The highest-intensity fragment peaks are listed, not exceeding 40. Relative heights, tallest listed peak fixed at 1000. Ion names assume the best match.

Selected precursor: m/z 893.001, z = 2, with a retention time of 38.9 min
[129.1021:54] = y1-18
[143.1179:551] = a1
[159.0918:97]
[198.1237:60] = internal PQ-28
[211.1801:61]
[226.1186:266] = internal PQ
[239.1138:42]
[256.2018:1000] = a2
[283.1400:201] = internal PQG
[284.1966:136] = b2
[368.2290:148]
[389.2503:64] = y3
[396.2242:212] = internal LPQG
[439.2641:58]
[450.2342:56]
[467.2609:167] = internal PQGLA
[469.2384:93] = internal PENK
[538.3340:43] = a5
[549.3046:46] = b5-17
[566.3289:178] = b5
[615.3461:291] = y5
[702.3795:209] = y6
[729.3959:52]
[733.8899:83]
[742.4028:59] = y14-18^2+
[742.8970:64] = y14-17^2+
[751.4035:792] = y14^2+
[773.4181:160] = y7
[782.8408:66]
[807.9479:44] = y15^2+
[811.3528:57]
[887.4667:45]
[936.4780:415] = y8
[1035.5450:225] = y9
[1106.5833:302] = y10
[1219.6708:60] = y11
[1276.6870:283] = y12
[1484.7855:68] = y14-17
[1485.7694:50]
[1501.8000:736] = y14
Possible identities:
- [Carbamidomethyl]-LLPQGLAVYASPENKK	moderate

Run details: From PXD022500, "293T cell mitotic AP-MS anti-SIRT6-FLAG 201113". Sample source (organism): Homo sapiens. The protein sample was treated with trypsin for digestion. MS instrument: Q Exactive HF | fragmentation: HCD.